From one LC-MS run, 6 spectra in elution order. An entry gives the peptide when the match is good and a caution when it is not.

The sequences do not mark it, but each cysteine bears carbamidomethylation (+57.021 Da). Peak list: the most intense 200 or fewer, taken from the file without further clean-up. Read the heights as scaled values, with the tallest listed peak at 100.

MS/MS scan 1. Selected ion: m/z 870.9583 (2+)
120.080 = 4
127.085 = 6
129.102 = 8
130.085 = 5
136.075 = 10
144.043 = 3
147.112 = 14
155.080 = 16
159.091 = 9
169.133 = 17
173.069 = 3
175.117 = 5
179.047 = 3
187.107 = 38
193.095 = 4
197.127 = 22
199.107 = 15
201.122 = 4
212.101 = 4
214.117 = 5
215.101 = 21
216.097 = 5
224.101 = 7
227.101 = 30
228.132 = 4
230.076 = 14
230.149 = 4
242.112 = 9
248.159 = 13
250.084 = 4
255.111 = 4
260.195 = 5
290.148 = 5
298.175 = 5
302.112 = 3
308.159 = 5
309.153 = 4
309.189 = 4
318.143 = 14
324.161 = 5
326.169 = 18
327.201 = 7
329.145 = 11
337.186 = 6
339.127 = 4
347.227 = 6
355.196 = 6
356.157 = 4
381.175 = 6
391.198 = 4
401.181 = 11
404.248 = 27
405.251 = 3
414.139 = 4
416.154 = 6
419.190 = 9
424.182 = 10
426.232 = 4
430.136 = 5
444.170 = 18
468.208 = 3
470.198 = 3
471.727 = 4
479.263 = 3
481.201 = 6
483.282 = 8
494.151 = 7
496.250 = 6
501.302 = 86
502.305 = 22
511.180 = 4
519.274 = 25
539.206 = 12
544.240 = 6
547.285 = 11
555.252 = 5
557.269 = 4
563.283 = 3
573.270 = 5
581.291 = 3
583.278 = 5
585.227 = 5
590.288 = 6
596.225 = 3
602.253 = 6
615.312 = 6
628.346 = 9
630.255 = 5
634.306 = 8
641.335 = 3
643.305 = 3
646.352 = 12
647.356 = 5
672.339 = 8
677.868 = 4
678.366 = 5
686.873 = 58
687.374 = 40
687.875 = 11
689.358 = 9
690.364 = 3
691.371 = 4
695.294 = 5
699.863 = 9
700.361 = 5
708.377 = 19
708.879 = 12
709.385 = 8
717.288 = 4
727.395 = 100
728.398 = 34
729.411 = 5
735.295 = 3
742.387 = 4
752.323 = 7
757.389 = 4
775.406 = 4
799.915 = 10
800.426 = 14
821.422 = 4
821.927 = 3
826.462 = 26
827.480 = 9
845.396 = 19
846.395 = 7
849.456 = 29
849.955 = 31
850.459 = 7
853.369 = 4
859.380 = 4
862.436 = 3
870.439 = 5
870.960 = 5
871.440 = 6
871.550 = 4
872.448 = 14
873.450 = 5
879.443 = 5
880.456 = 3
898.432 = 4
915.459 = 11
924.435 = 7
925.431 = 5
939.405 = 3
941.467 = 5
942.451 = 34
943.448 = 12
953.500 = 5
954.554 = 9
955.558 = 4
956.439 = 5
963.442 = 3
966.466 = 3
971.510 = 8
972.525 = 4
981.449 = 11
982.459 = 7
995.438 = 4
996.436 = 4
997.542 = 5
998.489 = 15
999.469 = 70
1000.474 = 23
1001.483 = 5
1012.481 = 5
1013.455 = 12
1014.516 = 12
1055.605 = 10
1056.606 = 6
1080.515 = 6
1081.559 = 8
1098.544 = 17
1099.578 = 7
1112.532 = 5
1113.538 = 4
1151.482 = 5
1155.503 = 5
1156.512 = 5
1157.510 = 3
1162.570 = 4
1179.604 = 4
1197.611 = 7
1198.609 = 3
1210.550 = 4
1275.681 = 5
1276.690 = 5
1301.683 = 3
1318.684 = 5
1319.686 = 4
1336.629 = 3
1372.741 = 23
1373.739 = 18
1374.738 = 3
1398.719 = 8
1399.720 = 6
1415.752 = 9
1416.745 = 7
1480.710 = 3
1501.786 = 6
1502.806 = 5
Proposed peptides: unidentified
Measured neutral mass: 1739.902 Da

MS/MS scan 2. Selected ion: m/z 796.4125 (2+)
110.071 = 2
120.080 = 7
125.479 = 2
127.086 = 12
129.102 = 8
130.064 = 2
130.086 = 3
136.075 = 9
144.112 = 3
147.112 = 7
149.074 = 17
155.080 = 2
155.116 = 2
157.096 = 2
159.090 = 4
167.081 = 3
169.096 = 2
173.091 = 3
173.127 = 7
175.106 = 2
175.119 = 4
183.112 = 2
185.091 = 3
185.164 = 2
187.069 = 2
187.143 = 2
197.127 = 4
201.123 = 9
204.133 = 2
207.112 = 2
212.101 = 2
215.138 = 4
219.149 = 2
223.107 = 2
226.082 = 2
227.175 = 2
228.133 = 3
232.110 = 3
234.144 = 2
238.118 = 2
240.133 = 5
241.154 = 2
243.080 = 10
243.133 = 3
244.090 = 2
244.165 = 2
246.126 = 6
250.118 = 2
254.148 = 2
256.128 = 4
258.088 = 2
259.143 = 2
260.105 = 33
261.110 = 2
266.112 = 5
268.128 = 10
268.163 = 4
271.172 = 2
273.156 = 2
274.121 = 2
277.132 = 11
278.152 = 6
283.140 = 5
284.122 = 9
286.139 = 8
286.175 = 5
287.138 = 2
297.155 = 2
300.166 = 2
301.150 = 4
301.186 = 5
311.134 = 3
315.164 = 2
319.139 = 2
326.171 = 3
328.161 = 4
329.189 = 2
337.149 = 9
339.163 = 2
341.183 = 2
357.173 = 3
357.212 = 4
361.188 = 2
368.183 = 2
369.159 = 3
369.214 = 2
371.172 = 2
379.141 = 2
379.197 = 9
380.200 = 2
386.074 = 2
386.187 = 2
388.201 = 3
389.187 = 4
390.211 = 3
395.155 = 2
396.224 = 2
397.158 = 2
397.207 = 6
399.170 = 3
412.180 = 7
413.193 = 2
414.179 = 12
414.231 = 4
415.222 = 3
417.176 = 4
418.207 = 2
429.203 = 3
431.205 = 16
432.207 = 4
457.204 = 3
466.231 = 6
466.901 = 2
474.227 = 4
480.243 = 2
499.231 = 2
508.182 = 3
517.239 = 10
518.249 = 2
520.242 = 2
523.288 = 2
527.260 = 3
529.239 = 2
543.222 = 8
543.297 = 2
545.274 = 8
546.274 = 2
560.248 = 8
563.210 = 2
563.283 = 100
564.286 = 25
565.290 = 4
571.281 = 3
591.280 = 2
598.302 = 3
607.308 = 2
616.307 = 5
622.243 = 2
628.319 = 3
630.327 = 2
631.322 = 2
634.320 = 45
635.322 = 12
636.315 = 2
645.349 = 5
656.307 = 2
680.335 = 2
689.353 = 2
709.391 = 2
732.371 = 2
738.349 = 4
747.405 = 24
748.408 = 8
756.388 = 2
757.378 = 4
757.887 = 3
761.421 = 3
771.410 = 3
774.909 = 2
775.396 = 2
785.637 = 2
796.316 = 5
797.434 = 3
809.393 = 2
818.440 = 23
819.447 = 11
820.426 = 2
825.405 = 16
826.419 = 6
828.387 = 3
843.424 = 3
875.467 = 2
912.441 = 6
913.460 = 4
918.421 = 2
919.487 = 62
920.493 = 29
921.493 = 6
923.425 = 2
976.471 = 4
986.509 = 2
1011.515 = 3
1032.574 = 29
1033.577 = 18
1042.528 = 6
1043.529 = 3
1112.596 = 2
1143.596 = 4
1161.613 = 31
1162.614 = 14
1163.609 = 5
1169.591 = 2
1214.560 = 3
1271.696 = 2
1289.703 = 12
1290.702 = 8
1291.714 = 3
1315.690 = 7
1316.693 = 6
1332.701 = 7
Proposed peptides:
#1 MQK[Carbamyl]EITALAPSTMK (prob. 90%)
Calculated mass: 1590.8109 Da
Measured neutral mass: 1590.810 Da
Ion assignments: 129.102 (y1-H2O) | 130.086 (y1-NH3) | 147.112 (y1) | 155.080 (int(TA-H2O)) | 157.096 (int(PS-CO)) | 167.081 (int(PS-H2O)) | 169.096 (int(AP)) | 173.091 (int(TA)) | 185.091 (int(PS)) | 187.143 (int(IT-CO)) | 197.127 (int(IT-H2O)) | 215.138 (int(IT)) | 232.110 (a2) | 238.118 (int(APS-H2O)) | 243.080 (b2-NH3) | 243.133 (int(EI)) | 256.128 (int(APS)) | 260.105 (b2) | 261.110 (b2 13C) | 268.128 (int(PST-H2O)) | 268.163 (int(ITA-H2O)) | 273.156 (int(K[Carbamyl]E-CO)) | 278.152 (y2) | 283.140 (int(K[Carbamyl]E-H2O)) | 286.139 (int(PST)) | 286.175 (int(ITA)) | 300.166 (int(QK[Carbamyl])) | 301.150 (int(K[Carbamyl]E)) | 357.173 (int(APST)) | 357.212 (int(TALA)) | 361.188 (y3-H2O) | 369.214 (int(LAPS)) | 379.197 (y3) | 380.200 (y3 13C) | 396.224 (int(K[Carbamyl]EI-H2O)) | 413.193 (b3-H2O) | 414.179 (b3-NH3) | 414.231 (int(K[Carbamyl]EI)) | 417.176 (int(PSTM)) | 431.205 (b3) | 432.207 (b3 13C) | 466.231 (y4) | 543.222 (b4-NH3) | 545.274 (y5-H2O) | 546.274 (y5-H2O 13C) | 560.248 (b4) | 563.283 (y5) | 564.286 (y5 13C) | 565.290 (y5 13C2) | 598.302 (b11-H2O++) | 607.308 (b11++) | 616.307 (y6-H2O) | 634.320 (y6) | 635.322 (y6 13C) | 656.307 (b5-NH3) | 747.405 (y7) | 748.408 (y7 13C) | 818.440 (y8) | 819.447 (y8 13C) | 828.387 (b7-NH3) | 919.487 (y9) | 920.493 (y9 13C) | 921.493 (y9 13C2) | 1011.515 (b9-H2O) | 1032.574 (y10) | 1033.577 (y10 13C) | 1143.596 (y11-H2O) | 1161.613 (y11) | 1162.614 (y11 13C) | 1163.609 (y11 13C2) | 1315.690 (y12-NH3) | 1316.693 (y12-NH3 13C) | 1332.701 (y12)

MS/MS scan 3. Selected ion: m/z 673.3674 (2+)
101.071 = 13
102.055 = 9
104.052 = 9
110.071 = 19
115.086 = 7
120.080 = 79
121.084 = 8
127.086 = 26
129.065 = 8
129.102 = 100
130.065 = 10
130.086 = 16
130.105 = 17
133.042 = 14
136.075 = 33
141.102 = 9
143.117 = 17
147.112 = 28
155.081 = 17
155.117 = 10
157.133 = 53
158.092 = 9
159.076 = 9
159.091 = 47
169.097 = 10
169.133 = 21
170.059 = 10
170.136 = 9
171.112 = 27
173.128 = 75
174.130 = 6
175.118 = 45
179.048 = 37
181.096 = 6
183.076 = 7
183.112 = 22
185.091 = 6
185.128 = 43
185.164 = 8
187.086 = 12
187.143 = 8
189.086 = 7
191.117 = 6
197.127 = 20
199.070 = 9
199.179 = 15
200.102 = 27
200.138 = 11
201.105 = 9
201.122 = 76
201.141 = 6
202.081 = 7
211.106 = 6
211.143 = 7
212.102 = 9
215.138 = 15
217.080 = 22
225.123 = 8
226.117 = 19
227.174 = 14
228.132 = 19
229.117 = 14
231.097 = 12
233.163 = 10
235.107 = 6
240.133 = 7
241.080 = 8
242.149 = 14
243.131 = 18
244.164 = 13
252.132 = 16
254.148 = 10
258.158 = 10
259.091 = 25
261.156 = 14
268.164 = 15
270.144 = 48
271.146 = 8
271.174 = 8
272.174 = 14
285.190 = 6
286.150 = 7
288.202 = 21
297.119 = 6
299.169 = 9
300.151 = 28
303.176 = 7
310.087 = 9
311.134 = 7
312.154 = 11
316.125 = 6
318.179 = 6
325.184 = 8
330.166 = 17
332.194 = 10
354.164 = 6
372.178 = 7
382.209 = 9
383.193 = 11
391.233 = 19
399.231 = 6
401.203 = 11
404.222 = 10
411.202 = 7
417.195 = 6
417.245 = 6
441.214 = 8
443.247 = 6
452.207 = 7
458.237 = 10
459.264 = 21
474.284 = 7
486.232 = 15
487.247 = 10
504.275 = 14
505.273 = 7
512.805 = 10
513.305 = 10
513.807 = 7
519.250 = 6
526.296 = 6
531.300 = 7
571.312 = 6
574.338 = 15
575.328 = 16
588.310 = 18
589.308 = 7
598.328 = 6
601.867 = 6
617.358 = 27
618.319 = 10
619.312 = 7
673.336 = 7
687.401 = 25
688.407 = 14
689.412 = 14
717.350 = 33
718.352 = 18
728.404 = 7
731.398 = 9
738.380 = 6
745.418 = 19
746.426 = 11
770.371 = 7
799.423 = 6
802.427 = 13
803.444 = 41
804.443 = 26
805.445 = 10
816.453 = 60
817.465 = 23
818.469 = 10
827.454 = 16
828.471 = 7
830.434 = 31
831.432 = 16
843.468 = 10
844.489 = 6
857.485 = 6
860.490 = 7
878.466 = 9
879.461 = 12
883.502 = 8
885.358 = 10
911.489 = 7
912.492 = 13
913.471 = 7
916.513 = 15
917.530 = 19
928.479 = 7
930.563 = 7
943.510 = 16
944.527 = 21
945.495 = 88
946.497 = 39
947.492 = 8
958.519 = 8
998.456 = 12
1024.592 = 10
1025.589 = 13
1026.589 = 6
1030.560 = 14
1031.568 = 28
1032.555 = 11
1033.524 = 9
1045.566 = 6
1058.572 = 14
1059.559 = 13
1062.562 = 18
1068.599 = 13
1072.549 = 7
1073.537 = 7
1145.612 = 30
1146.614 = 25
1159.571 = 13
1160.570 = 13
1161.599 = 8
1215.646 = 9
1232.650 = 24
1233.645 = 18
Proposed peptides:
#1 ISSIEAQLSELR (prob. 99%)
Calculated mass: 1344.7249 Da
Measured neutral mass: 1344.720 Da
Ion assignments: 101.071 (imm. Q) | 102.055 (imm. E) | 158.092 (y1-NH3) | 173.128 (a2) | 174.130 (a2 13C) | 175.118 (y1) | 183.112 (b2-H2O) | 201.122 (b2) | 270.144 (b3-H2O) | 271.146 (b3-H2O 13C) | 271.174 (y2-NH3) | 288.202 (y2) | 312.154 (int(SIE-H2O)) | 330.166 (int(SIE)) | 399.231 (y3-H2O) | 401.203 (int(SIEA)) | 417.195 (int(SSIE)) | 417.245 (y3) | 443.247 (int(LSEL)) | 487.247 (y4-NH3) | 504.275 (y4) | 617.358 (y5) | 745.418 (y6) | 746.426 (y6 13C) | 799.423 (y7-NH3) | 816.453 (y7) | 945.495 (y8) | 946.497 (y8 13C) | 1058.572 (y9) | 1145.612 (y10) | 1146.614 (y10 13C) | 1232.650 (y11) | 1233.645 (y11 13C)

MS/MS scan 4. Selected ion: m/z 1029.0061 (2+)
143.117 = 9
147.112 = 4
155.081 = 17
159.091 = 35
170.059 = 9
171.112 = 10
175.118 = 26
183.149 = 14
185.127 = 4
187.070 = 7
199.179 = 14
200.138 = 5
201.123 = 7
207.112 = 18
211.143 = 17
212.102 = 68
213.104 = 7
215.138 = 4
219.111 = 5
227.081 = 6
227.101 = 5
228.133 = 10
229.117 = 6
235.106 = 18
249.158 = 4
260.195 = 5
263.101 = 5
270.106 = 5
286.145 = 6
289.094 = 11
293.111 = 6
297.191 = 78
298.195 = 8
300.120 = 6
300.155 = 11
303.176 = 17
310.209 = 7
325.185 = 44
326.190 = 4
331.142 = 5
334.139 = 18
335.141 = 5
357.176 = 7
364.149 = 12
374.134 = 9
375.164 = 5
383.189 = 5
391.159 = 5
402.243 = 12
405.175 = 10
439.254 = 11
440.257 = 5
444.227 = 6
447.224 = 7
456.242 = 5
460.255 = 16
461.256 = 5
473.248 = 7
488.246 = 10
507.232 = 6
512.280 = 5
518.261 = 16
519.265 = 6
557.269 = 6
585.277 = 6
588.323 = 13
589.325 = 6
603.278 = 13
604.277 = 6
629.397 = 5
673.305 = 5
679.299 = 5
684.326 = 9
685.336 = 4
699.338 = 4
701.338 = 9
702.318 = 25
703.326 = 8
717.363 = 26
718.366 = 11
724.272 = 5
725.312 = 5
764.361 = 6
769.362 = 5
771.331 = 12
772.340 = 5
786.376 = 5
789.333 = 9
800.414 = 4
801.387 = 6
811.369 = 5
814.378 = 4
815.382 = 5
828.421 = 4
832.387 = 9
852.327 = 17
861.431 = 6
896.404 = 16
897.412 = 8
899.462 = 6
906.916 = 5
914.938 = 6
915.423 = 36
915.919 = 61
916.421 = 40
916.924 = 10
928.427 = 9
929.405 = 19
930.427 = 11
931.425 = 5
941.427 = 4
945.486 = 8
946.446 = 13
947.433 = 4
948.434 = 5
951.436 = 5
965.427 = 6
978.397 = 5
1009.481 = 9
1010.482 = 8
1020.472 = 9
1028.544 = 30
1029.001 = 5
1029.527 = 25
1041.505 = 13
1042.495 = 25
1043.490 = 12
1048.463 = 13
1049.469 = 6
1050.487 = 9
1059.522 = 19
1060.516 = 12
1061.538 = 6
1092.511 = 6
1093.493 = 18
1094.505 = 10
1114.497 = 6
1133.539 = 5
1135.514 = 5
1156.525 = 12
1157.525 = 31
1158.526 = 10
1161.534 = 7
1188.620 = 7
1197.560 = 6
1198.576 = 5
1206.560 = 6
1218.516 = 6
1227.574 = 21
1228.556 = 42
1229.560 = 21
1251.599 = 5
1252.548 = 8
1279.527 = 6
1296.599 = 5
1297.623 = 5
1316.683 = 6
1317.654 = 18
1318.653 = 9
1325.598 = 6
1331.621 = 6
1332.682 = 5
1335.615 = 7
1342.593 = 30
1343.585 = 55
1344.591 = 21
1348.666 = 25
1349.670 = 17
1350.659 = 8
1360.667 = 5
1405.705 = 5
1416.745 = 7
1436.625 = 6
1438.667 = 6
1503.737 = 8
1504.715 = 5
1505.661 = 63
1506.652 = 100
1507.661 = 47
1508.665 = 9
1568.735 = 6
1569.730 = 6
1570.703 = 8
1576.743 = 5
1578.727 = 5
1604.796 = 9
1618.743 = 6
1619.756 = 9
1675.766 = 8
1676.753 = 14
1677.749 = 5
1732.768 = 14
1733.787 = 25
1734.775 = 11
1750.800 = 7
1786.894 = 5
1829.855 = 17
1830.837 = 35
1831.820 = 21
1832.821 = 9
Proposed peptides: unassigned
Measured neutral mass: 2055.998 Da

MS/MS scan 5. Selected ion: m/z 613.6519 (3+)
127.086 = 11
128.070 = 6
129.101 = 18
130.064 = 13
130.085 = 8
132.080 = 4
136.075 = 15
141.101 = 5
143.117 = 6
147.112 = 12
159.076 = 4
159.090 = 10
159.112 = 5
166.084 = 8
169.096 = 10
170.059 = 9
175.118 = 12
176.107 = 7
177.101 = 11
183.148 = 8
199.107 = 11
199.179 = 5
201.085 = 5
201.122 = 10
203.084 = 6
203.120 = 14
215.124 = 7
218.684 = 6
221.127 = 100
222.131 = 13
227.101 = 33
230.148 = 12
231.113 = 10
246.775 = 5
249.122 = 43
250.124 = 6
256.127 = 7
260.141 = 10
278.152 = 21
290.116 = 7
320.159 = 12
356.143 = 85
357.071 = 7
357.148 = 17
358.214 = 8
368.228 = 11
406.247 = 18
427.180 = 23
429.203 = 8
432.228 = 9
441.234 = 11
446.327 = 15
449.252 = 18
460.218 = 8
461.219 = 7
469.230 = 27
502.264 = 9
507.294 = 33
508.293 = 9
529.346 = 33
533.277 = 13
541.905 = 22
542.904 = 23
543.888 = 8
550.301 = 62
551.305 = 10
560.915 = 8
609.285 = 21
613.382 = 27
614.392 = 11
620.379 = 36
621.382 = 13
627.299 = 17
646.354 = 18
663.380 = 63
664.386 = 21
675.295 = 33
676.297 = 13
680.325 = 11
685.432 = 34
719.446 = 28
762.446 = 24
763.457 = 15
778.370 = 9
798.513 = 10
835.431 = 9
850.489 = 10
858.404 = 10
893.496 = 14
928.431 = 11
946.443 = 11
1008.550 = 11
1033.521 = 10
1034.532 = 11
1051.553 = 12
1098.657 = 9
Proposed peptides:
#1 TFAPEEISAMVLTK[Carbamyl]MK (prob. 90%)
Calculated mass: 1837.9318 Da
Measured neutral mass: 1837.934 Da
Ion assignments: 129.101 (y1-H2O) | 130.085 (y1-NH3) | 147.112 (y1) | 221.127 (a2) | 222.131 (a2 13C) | 231.113 (b2-H2O) | 249.122 (b2) | 250.124 (b2 13C) | 260.141 (y2-H2O) | 278.152 (y2) | 290.116 (int(SAM)) | 320.159 (b3) | 356.143 (int(PEE)) | 357.148 (int(PEE) 13C) | 427.180 (int(APEE)) | 432.228 (y3-NH3) | 449.252 (y3) | 469.230 (int(PEEI)) | 533.277 (y4-NH3) | 550.301 (y4) | 551.305 (y4 13C) | 627.299 (int(PEEISA)) | 646.354 (y5-NH3) | 663.380 (y5) | 664.386 (y5 13C) | 675.295 (b6) | 676.297 (b6 13C) | 762.446 (y6) | 893.496 (y7) | 928.431 (b9-H2O) | 946.443 (b9) | 1034.532 (y9-NH3) | 1051.553 (y9)

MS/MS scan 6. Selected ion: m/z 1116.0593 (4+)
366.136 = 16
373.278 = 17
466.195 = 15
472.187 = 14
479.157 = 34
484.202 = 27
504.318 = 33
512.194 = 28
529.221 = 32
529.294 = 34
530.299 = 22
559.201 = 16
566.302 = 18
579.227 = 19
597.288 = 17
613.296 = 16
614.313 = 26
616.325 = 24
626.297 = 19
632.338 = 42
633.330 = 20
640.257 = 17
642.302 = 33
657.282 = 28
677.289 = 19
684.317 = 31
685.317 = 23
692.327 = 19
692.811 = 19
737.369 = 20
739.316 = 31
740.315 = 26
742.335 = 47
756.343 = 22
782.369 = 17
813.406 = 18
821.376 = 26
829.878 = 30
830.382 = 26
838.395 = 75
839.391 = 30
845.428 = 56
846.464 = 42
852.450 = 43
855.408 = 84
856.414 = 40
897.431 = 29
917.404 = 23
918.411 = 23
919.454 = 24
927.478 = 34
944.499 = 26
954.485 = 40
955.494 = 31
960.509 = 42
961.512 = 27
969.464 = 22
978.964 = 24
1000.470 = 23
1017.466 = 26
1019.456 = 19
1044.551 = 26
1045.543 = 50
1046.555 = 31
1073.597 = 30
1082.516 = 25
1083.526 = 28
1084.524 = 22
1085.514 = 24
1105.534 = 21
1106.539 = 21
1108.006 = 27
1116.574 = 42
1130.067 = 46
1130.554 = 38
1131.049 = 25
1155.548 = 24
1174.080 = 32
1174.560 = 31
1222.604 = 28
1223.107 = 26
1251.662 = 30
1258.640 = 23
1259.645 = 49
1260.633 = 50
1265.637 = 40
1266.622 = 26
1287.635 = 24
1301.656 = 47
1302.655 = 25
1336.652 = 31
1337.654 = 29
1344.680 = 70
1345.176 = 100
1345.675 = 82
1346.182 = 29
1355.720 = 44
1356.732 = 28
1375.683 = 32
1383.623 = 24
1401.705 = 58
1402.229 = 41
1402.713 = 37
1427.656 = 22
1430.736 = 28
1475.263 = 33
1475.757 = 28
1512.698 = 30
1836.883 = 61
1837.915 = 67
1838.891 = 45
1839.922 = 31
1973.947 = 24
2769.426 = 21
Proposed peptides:
#1 LGEDNINVVEGNEQFISAS[Formyl]KSIVH[Oxidation]PSYNSNTLNNDIMLIK (prob. 35%)
Measured neutral mass: 4460.208 Da
Ion assignments: 373.278 (y3) | 504.318 (y4) | 512.194 (b5-NH3) | 529.221 (b5) | 614.313 (a6) | 642.302 (b6) | 739.316 (b7-NH3) | 740.315 (b7-NH3 13C) | 756.343 (b7) | 838.395 (b8-NH3) | 839.391 (b8-NH3 13C) | 846.464 (y7) | 855.408 (b8) | 856.414 (b8 13C) | 897.431 (y24+++) | 954.485 (b9) | 955.494 (b9 13C) | 960.509 (y8) | 961.512 (y8 13C) | 1073.597 (y9) | 1083.526 (b10) | 1084.524 (b10 13C) | 1130.554 (b21++) | 1131.049 (b21++ 13C) | 1266.622 (y22++) | 1336.652 (y24-H2O++) | 1383.623 (b13) | 1402.229 (y25++) | 1836.883 (y16)

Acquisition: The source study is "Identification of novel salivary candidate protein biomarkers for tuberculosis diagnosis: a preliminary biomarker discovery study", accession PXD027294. Origin (species): Homo sapiens. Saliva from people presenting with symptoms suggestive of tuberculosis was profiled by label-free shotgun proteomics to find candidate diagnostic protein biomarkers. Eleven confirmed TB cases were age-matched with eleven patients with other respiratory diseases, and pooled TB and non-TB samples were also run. Recorded for this sample: material: saliva. Proteins were subjected to digestion with trypsin. Mass spectrometer Q Exactive, fragmentation HCD.